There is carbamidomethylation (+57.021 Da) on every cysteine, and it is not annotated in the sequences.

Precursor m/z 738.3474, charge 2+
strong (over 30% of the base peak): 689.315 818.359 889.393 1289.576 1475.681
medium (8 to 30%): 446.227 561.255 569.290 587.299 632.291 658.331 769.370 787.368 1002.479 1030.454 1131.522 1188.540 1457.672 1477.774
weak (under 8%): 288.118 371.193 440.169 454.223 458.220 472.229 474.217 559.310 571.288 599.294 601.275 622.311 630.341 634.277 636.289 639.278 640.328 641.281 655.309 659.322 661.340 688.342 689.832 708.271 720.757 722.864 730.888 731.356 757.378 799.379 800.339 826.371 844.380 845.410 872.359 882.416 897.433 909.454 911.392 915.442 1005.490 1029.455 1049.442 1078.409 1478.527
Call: SVTGELAEGADPSSR
Confidence: 99%
PTMs: none
Matched intensity: 79%
Source protein: asparagine--tRNA ligase (PDIGIT_LOCUS8044, A0A9W4XK71)
Protein positions: 48-62
Peak annotations:
288.12: int. TGE
446.23: y4
474.22: b5
561.26: y5
569.29: b6-H2O
587.30: b6
630.34: a7
632.29: y6
636.29: y13-H2O 2+
640.33: b7-H2O
658.33: b7
689.32: y7
769.37: b8-H2O
787.37: b8
800.34: y8-H2O
818.36: y8
826.37: b9-H2O
872.36: y9-NH3
889.39: y9
897.43: b10-H2O
915.44: b10
1002.48: y10
1030.45: b11
1131.52: y11
1188.54: y12
1289.58: y13
1475.68: p

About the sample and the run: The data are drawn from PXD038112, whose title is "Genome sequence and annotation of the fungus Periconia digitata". The sample was obtained from Periconia digitata. The sample: strain: Y3 (CNCM I-4278); material: mycelium. The digesting enzyme was trypsin. Which instrument? timsTOF Pro.